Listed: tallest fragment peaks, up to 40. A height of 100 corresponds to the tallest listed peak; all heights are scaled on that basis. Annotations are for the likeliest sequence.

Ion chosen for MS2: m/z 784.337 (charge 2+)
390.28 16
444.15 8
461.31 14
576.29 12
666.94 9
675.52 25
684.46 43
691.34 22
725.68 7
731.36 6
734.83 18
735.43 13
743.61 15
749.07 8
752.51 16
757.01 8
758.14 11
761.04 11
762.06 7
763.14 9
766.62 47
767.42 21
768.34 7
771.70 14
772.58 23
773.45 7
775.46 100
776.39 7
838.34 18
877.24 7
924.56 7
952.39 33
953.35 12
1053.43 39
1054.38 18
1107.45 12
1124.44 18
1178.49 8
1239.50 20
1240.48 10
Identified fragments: 390.28 = y_3 | 461.31 = y_4 | 576.29 = y_5 | 691.34 = y_6 | 838.34 = y_7 | 952.39 = y_8 | 1053.43 = y_9 | 1124.44 = y_10 | 1239.50 = y_11 | 684.46 = y_12^2+ | 734.83 = y_13^2+ | 444.15 = b_4 | 877.24 = b_8 | 1107.45 = b_10 | 1178.49 = b_11 | 675.52 = y_12-H2O^2+ | 775.46 = precursor-H2O^2+ | 953.35 = y_8 isotope | 1054.38 = y_9 isotope | 1240.48 = y_11 isotope
Match: VTQDATNM(+15.99)DDASQR
P(correct): 99%
Modifications: oxidation on M8 | Elemental formula: C59H98N20O28S | Monoisotopic mass: 1566.6580 Da | Bonds covered: 11 of 13 | Neutral mass: 1566.659 Da | Order taken from the database: S12-R14

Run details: The sample originates from Magallana gigas. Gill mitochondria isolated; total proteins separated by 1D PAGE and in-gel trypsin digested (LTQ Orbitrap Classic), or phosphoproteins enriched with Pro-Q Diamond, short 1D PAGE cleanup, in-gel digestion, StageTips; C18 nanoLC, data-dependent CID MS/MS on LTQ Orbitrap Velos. The protease used was trypsin. Expect fragment mass errors of up to 0.5 m/z.